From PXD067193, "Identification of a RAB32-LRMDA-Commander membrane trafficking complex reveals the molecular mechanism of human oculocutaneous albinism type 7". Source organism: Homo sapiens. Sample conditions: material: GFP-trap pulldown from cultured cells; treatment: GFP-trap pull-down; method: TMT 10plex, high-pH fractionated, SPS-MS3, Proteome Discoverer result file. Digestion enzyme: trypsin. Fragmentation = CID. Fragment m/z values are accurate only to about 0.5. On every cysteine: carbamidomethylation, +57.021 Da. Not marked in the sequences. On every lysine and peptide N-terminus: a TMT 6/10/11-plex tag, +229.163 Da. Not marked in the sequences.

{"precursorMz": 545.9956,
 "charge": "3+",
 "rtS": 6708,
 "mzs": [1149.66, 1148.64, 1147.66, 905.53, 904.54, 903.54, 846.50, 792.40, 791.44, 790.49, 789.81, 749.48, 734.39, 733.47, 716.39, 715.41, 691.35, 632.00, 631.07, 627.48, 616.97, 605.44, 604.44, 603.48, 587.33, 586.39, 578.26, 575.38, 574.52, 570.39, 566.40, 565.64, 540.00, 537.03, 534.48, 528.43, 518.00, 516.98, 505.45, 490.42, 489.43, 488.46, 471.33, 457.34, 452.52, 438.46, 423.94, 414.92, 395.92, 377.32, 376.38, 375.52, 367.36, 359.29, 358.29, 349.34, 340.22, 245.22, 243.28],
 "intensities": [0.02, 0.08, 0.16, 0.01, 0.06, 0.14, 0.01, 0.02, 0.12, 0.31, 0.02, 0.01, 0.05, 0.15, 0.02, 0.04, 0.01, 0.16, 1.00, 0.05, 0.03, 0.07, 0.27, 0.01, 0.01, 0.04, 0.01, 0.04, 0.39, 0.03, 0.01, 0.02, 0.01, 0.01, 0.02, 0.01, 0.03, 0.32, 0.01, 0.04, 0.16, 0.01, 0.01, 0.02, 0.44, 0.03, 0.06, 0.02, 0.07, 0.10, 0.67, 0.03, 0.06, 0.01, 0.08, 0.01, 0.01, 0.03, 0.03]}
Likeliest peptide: LNIGYIEDLK, probability 0.99
Monoisotopic mass: 1634.9649 Da | Error: +0.0 ppm | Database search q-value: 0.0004 | Order not fixed by the main ion series: L1-I3
Fragment annotation: 631.07: b9++; 376.38: y1; 452.52: b6++; 574.52: b8++; 516.98: b7++; 790.49: b5; 604.44: y3; 1147.66: b8; 489.43: y2; 733.47: y4; 903.54: b6; 791.44: b5 iso1; 377.32: y1 iso1; 358.29: y1-H2O; 1148.64: b8 iso1; 395.92: b5++; 605.44: y3 iso1; 367.36: y4++; 423.94: y5++; 904.54: b6 iso1; 734.39: y4 iso1; 627.48: b4; 715.41: y4-H2O; 586.39: y3-H2O; 490.42: y2 iso1; 245.22: y2++; 570.39: b3; 716.39: y4-H2O iso1; 359.29: y1-H2O iso1; 587.33: y3-H2O iso1